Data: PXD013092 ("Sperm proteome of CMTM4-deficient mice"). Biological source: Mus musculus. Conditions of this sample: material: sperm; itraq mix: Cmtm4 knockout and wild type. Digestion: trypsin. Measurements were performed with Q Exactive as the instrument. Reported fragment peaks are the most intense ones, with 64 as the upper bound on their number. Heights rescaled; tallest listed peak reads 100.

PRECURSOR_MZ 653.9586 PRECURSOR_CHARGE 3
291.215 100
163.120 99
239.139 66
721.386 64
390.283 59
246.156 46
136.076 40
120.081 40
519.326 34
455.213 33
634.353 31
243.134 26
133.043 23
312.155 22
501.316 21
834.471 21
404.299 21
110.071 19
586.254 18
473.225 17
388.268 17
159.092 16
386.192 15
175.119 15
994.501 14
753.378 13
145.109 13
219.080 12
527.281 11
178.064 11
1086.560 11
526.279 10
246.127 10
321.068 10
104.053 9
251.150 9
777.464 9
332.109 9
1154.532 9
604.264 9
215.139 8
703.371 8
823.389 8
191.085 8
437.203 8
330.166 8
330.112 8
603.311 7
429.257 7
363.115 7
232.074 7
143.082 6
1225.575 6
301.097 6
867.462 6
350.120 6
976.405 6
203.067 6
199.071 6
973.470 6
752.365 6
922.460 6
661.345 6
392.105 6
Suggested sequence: (ac)-TLESMMAC(cam)C(cam)LSDEVK(itraq4) [0.99]
Modified residues: acetylation on the N-terminus, carbamidomethylation on C8, carbamidomethylation on C9 and an iTRAQ 4-plex tag on K15; Calculated mass: 1958.8579 Da; Matched intensity: 59%; Bond coverage: 12 of 14; From protein: Guanine nucleotide-binding protein subunit alpha-11 (Gna11, P21278); Location: 2-16; Protein's organism: Mus musculus
Peak assignments: 104.053 [immonium M], 133.043 [immonium C(cam)], 145.109 [cleaved tag], 191.085 [internal SM-CO], 203.067 [internal SD], 215.139 [internal LE-CO], 219.080 [internal SM], 232.074 [internal AC(cam)], 239.139 [b2-H2O], 243.134 [internal LE], 291.215 [y1], 312.155 [internal LES-H2O], 321.068 [internal C(cam)C(cam)], 330.166 [internal LES], 332.109 [internal SDE], 350.120 [internal SMM], 363.115 [internal MAC(cam)], 386.192 [b3], 390.283 [y2], 392.105 [internal AC(cam)C(cam)], 455.213 [b4-H2O], 473.225 [b4], 501.316 [y3-H2O], 519.326 [y3], 586.254 [b5-H2O], 604.264 [b5], 634.353 [y4], 703.371 [y5-H2O], 721.386 [y5], 834.471 [y6], 994.501 [y7], 1154.532 [y8], 1225.575 [y9]